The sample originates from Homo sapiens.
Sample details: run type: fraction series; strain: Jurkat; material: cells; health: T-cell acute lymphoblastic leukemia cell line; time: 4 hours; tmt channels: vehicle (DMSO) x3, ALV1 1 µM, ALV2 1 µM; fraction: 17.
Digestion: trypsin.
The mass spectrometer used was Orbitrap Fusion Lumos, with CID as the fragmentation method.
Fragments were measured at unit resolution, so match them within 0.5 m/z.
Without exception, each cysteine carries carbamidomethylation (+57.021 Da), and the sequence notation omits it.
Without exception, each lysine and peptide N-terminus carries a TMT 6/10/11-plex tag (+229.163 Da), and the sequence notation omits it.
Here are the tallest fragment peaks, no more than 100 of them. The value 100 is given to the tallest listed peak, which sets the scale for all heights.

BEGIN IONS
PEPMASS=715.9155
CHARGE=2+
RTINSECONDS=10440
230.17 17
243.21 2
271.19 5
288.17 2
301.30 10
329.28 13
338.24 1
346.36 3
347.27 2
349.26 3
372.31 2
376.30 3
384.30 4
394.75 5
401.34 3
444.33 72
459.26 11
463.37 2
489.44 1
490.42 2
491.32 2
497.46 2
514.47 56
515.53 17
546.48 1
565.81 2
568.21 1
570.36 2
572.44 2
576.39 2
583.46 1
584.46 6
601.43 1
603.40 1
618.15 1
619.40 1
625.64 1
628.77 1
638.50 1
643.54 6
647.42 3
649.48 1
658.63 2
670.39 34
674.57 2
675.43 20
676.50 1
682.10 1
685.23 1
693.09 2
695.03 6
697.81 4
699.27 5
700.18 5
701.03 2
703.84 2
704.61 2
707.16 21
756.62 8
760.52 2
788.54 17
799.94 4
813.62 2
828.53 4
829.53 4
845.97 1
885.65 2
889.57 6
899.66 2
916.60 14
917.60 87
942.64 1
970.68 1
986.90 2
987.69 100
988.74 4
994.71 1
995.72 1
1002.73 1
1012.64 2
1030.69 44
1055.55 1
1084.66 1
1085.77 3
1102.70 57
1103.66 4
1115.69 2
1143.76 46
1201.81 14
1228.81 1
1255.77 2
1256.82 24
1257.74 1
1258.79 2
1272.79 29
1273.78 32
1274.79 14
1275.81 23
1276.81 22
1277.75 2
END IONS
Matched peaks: y3 +LIR (401.34); y4 +L (514.47); y5 +E (643.54); y6 +L (756.62); y7 +C (916.60); y7^2 (459.26); y8 +A (987.69); y9 +D (1102.70); b1 +V (329.28); b2 +D (444.33); b4 +AC (675.43); b5 +L (788.54); b6 +E (917.60); b7 +L (1030.69); b8 +L (1143.76); b9 +I (1256.82); y2-NH3 (271.19); y3-NH3 (384.30); y9-NH3 (1085.77); a1 (301.30); a4 (647.42); a6 (889.57); precursor-H2O^2 (707.16); b4 13C (676.50); y8 13C (988.74); y9 13C (1103.66); b9 13C (1257.74)
Interpretation: VDACLELLIR
Match probability: 0.99
PTMs: only the fixed ones
Molecular formula: C60[13C]4H112N15[15N]O18S
Monoisotopic mass: 1429.8166 Da
Matched intensity: 66%
Bond coverage: 9 of 9
Precursor neutral mass: 1429.816 Da
Order taken from the database: none